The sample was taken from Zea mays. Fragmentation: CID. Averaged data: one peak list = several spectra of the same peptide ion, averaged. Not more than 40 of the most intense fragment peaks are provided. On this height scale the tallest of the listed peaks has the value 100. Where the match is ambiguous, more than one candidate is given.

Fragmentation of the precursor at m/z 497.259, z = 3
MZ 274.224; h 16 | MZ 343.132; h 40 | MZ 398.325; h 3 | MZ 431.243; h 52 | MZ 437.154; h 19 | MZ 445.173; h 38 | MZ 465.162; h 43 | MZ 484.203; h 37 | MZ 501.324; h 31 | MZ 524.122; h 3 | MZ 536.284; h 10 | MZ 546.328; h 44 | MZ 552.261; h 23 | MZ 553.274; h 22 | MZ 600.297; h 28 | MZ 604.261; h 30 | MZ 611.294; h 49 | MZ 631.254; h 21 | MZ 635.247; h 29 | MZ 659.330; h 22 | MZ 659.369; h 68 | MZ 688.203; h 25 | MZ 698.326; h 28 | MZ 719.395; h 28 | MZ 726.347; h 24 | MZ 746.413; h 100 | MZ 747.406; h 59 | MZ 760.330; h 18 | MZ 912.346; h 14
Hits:
  MQQGWLSNWLVK (0.90)
Elemental formula: C69H104N18O17S
Calculated mass: 1488.7548 Da
Intensity explained: 34%
Bonds covered: 4 of 11
Organism: Zea mays
Fragment annotation: {"445.17": "b4", "631.25": "b5", "659.37": "y5", "726.35": "b6-H2O", "746.41": "y6", "747.41": "y6 isotope"}